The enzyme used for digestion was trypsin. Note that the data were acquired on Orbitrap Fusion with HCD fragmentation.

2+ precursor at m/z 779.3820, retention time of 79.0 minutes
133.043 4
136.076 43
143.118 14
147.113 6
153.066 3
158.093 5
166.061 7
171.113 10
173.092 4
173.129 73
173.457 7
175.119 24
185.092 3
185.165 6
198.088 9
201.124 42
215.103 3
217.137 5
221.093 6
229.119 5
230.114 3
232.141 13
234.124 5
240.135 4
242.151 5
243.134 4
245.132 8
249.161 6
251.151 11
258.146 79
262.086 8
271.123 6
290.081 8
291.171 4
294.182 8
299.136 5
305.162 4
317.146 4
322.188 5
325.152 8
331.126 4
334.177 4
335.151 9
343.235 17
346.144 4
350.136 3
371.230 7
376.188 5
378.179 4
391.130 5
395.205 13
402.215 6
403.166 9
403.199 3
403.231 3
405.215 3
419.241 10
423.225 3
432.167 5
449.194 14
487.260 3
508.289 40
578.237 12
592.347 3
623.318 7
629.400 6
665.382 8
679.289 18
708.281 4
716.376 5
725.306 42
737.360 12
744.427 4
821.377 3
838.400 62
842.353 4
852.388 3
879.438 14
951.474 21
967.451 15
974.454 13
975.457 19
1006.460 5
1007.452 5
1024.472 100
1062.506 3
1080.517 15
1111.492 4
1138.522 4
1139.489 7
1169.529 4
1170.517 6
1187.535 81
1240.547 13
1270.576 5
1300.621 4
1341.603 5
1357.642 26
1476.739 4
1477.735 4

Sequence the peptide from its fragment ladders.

Neutral mass 1556.749 Da (precursor m/z 779.3820, 2+).

Series: y; read from: C-terminus; start: water plus a proton (19.018):
y1 175.119: +156.101 = R
y2 232.141: +57.022 = G
y3 395.205: +163.064 = Y
y4 508.289: +113.084 = L/I
y5 623.318: +115.029 = D
y6 737.360: +114.042 = N
y7 838.400: +101.040 = T
y8 967.451: +129.051 = E
y9 1024.472: +57.021 = G
y10 1187.535: +163.063 = Y
y11 1300.621: +113.086 = L/I
y12 1357.642: +57.021 = G
From: last y ion; to: whole peptide (MH+); difference: 200.11 = a gap, perhaps L/I + S, or T + V

b ions in order from the N-terminus, measured from a proton (1.007):
b2 201.124: +200.117 = a gap, perhaps L/I + S, or T + V
b3 258.146: +57.022 = G
b4 371.230: +113.084 = L/I

From these steps alone: [200.117 Da]GLYGETNDLYGR. I and L are not distinguished.

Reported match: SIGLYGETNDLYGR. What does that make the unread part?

200.117: SI, 200.116 by calculation
Total: 1556.747 Da calculated, 1556.749 Da from the precursor.

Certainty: high, 99%
Ions assigned: 175.12 is y1, 232.14 is y2, 395.21 is y3, 508.29 is y4, 623.32 is y5, 737.36 is y6, 838.40 is y7, 967.45 is y8, 1024.47 is y9, 1187.54 is y10, 1300.62 is y11, 1357.64 is y12, 201.12 is b2, 258.15 is b3, 371.23 is b4, 158.09 is y1-NH3, 378.18 is y3-NH3, 821.38 is y7-NH3, 1006.46 is y9-H2O, 1007.45 is y9-NH3, 1169.53 is y10-H2O, 1170.52 is y10-NH3, 240.14 is b3-H2O, 173.13 is a2, 343.24 is a4, 143.12 is IG-CO internal, 171.11 is IG internal, 221.09 is YG internal, 229.12 is DL internal, 331.13 is TND internal, 334.18 is GLY internal, 350.14 is YGE internal, 136.08 is imm Y